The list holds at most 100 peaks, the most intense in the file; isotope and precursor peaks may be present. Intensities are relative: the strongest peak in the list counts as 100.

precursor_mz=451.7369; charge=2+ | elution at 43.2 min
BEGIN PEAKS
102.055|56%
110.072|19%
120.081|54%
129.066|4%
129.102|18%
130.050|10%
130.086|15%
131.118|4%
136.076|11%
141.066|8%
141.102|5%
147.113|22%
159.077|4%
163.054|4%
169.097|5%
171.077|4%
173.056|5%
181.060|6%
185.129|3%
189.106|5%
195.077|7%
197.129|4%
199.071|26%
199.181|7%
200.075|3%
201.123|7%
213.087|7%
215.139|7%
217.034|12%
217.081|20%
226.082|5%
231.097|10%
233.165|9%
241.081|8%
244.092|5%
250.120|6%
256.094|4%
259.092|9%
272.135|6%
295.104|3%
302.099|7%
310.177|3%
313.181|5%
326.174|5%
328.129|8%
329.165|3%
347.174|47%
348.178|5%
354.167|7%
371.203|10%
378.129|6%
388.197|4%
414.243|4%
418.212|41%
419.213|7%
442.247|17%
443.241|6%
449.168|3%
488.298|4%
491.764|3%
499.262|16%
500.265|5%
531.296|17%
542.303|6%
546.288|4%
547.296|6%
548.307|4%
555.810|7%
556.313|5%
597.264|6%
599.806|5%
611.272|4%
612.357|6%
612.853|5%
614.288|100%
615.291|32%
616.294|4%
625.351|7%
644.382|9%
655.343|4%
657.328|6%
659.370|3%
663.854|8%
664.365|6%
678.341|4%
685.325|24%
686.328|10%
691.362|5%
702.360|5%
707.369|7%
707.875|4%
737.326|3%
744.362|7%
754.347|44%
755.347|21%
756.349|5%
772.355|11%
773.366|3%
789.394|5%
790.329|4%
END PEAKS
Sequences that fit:
1) EEIIAPCK 99%
Elemental formula: C39H67N9O13S
Theoretical neutral mass: 901.4579 Da
Bonds covered: 6 of 7
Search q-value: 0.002
Organism: Mus musculus
Fragment assignments:
a1 102.055
y1-H2O 129.102
y1-NH3 130.086
y1 147.113
a2 231.097
b2-H2O 241.081
y2 250.120
b2 259.092
y3-H2O 329.165
y3 347.174
y3 isotope 348.178
b3-H2O 354.167
y4 418.212
y4 isotope 419.213
y5 531.296
y6 644.382

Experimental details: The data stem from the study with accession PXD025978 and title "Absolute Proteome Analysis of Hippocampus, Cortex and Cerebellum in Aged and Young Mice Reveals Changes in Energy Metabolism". organism=Mus musculus. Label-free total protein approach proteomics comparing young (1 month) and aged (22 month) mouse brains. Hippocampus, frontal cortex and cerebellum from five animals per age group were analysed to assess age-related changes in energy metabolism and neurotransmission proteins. Sample conditions: strain: C57BL/10J; extract: SDS lysate, MED FASP LysC and trypsin digest. Proteolysis was carried out with trypsin. Note that the data were acquired on Q Exactive HF with HCD fragmentation.